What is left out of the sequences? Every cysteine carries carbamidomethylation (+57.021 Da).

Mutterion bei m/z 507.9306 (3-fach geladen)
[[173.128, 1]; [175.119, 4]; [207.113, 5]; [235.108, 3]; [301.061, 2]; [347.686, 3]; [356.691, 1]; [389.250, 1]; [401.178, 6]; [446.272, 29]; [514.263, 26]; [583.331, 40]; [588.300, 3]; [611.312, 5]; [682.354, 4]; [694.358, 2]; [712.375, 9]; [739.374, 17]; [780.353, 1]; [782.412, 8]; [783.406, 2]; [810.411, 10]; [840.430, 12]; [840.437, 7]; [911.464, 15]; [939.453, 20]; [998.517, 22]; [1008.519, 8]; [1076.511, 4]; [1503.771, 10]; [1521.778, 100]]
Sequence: RDELPAGAEHGLTR - 0.99
PTMs: none; Elemental formula: C63H104N22O22; Theoretical neutral mass: 1520.7696 Da; Intensity explained: 86%; Backbone bonds with an ion: 10 of 13; Taxon: Trichoplusia ni; Order not shown by the fragments: R1-E3, L12-T13
Marked peaks: 1521.778 -> precursor | 583.331 -> y5 | 446.272 -> y4 | 514.263 -> b4 | 939.453 -> b9 | 739.374 -> b7 | 911.464 -> y9 | 840.430 -> y8 | 810.411 -> b8 | 712.375 -> y6 | 782.412 -> a8 | 1008.519 -> y10 | 401.178 -> b3 | 611.312 -> b5 | 682.354 -> b6 | 175.119 -> y1 | 1076.511 -> b10 | 347.686 -> y6-H2O++ | 694.358 -> y6-H2O | 783.406 -> y7 | 356.691 -> y6++ | 389.250 -> y3

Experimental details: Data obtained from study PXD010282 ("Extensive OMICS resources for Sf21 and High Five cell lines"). The study covers Spodoptera frugiperda and Trichoplusia ni. The sample: strain: High Five; material: cells; extract: tryptic peptides, high pH reversed-phase prefractionated; method: MaxQuant Andromeda peak list, HCD FTMS. The proteins had been digested by trypsin. These are deconvoluted peaks, so an ion of higher charge, the precursor included, can appear at its 1+ m/z.